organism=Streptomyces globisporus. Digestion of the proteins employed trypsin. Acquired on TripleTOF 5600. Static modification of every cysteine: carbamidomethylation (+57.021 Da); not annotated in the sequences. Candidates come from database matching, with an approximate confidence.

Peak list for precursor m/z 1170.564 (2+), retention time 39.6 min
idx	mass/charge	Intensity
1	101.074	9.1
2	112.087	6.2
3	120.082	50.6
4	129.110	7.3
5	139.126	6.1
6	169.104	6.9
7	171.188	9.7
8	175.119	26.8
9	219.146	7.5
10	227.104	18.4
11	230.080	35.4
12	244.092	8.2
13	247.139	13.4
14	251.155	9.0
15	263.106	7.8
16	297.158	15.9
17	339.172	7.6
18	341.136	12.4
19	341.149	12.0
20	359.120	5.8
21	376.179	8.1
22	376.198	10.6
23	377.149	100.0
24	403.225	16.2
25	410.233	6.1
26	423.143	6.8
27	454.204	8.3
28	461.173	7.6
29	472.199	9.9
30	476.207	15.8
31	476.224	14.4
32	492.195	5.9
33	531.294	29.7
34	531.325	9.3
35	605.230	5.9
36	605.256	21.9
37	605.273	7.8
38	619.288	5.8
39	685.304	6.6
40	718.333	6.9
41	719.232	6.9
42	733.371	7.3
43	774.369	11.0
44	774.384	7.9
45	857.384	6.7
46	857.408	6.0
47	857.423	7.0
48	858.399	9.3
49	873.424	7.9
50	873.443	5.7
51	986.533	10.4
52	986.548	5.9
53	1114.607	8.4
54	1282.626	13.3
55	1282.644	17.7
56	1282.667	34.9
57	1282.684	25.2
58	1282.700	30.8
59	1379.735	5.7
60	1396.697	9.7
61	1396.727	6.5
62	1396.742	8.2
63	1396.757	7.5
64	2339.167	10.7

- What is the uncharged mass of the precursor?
  2339.113 Da; that is (m/z − 1.00728) times 2.

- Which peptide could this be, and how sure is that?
  NDFVELPENPAQLVQDQVER
ID confidence: confident

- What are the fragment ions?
  y_1: 175.12
y_3: 403.23
y_4: 531.29
y_6: 774.37
y_7: 873.44
y_8: 986.53
y_9: 1114.61
y_11: 1282.67
y_12: 1396.73
b_2: 230.08
b_3: 377.15
b_4: 476.21
b_5: 605.26
b_6: 718.33
int. PE: 227.10
int. EN: 244.09
int. PAQ: 297.16
immonium R-NH3: 112.09
immonium F: 120.08

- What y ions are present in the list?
  y1, y3, y4, y6, y7, y8, y9, y11 and y12.

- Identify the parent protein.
  Succinate dehydrogenase flavoprotein subunit (SGL43_01080, A0ABN8UUX1), residues 421 to 440.